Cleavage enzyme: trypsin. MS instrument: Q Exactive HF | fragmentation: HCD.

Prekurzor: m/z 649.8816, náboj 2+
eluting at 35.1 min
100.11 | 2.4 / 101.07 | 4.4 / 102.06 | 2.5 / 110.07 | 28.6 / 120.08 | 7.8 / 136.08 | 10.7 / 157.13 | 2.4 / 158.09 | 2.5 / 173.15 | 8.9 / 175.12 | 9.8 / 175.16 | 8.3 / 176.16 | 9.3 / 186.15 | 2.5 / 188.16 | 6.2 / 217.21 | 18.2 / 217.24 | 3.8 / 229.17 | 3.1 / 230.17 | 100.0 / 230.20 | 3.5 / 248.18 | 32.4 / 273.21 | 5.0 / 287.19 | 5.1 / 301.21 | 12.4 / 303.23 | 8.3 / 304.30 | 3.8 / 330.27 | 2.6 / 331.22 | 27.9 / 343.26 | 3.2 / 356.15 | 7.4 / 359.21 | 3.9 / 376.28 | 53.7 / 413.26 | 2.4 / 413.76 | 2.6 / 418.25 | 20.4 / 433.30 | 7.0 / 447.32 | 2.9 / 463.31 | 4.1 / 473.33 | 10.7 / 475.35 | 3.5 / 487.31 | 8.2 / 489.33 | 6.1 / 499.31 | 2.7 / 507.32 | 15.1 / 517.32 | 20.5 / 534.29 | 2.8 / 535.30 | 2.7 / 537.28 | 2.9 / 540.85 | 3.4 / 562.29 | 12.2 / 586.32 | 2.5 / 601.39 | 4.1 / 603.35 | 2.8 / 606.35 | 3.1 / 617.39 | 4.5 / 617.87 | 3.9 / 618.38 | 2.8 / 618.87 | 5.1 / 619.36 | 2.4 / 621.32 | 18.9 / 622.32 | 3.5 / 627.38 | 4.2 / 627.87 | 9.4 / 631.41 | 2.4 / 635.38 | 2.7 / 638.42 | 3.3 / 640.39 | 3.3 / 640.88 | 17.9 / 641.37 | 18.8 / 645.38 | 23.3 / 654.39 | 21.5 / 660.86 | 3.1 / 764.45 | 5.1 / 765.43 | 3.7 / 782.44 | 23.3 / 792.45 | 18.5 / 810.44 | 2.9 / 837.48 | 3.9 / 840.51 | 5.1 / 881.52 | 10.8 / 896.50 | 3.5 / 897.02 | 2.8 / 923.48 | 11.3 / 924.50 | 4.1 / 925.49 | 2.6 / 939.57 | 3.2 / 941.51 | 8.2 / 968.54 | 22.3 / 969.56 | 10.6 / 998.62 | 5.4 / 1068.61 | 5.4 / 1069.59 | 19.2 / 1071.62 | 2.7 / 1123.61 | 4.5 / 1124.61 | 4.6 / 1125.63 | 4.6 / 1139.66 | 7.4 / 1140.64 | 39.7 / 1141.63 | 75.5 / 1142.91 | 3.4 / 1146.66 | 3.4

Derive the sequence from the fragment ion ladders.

Precursor record: m/z 649.8816 | charge 2+ | neutral mass 1297.749 Da.

For the y series, read from the C-terminus and start from water plus a proton (19.018):
y1 376.28: +357.26 = K(+229.16)
y2 507.32: +131.04 = M
y3 654.39: +147.07 = F
y4 782.44: +128.05 = Q
y5 881.52: +99.08 = V
y6 968.54: +87.02 = S
From the last y ion to the intact peptide (MH+): 330.22 = T with the terminal +229.16

b series from the N-terminal end, starting value H+ (1.007):
b1 331.22: +330.21 = T with the terminal +229.16
b2 418.25: +87.03 = S
b3 517.32: +99.07 = V
b4 645.38: +128.06 = Q
b5 792.45: +147.07 = F
b6 923.48: +131.03 = M
Difference between MH+ less water and the last b ion: 357.27 = K(+229.16)

The peptide comes out as [TMT6plex]-TSVQFMK[TMT6plex], calculated mass 1297.747 Da.

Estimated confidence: very strong, 99%
Peak identities:
* 101.07 = immonium Q
* 120.08 = immonium F
* 230.17 = tag ion
* 303.23 = a1
* 331.22 = b1
* 376.28 = y1
* 418.25 = b2
* 499.31 = b3-H2O
* 507.32 = y2
* 517.32 = b3
* 617.39 = a4
* 640.88 = p-H2O++
* 641.37 = p-NH3++
* 645.38 = b4
* 654.39 = y3
* 782.44 = y4
* 792.45 = b5
* 881.52 = y5
* 923.48 = b6
* 968.54 = y6